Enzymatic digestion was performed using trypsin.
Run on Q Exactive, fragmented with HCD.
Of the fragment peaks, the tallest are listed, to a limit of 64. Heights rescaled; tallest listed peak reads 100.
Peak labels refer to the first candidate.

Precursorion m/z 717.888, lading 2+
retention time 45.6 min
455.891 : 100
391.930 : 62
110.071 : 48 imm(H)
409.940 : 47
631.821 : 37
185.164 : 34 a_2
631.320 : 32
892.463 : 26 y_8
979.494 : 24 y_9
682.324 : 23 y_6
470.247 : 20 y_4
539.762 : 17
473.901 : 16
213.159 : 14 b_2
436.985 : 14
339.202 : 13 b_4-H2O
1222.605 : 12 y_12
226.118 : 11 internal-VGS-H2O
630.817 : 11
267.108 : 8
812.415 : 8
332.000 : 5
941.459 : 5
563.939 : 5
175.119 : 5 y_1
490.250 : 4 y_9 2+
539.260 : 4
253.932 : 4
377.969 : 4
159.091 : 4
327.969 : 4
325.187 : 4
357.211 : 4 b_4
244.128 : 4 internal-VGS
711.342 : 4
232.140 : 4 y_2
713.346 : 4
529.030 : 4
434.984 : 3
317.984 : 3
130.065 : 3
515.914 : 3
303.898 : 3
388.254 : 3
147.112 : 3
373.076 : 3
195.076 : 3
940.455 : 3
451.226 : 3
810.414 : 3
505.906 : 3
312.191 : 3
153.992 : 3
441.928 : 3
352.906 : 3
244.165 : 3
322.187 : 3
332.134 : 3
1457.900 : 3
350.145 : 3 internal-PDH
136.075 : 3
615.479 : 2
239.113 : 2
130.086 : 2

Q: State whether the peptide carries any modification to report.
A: No.

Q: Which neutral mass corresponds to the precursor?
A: That works out to 1433.761 Da: (m/z − 1.00728) × 2.

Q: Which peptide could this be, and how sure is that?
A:
#1 IVGSVSPIPDHTGR: 99%

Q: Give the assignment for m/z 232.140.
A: m/z 232.140 is due to y_2, that is, the last 2 residues (GR), charge 1+.